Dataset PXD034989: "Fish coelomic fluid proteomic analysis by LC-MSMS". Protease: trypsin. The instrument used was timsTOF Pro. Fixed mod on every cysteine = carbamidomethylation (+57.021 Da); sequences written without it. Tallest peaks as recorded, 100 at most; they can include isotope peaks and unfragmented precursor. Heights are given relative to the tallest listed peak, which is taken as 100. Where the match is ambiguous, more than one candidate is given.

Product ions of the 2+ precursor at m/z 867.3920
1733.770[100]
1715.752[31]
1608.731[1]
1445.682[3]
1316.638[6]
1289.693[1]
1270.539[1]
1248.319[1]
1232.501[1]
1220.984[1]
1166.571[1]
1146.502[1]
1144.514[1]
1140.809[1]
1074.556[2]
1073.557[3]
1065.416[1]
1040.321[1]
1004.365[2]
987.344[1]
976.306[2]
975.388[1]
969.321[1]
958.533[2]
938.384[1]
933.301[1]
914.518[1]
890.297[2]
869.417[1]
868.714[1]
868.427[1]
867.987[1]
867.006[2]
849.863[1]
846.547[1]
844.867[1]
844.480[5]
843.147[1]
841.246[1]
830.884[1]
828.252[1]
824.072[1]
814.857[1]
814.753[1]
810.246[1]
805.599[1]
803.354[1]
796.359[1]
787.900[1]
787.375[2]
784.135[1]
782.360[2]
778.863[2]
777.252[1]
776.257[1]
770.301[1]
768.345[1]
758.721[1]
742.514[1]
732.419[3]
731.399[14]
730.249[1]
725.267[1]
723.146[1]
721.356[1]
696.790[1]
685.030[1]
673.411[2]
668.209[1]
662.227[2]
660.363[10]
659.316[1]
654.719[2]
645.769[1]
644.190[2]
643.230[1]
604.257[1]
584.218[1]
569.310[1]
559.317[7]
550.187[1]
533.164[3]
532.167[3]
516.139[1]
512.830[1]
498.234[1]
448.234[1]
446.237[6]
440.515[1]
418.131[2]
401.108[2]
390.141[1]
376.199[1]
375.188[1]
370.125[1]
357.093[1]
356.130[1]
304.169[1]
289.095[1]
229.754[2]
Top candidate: CQEDQDNIATLAAER
Est. probability: 0.99
Calculated mass: 1732.7686 Da
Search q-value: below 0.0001
Observed mass: 1732.769 Da
Annotation: 289.095 [b2] | 390.141 [a3] | 401.108 [b3-NH3] | 418.131 [b3] | 446.237 [y4] | 516.139 [b4-NH3] | 559.317 [y5] | 644.190 [b5-NH3] | 660.363 [y6] | 731.399 [y7] | 776.257 [b6] | 778.863 [y14-NH3^2] | 787.375 [y14^2] | 844.480 [y8] | 890.297 [b7] | 958.533 [y9] | 1073.557 [y10] | 1074.556 [y10 iso1] | 1270.539 [b11-H2O] | 1316.638 [y12] | 1445.682 [y13] | 1733.770 [precursor]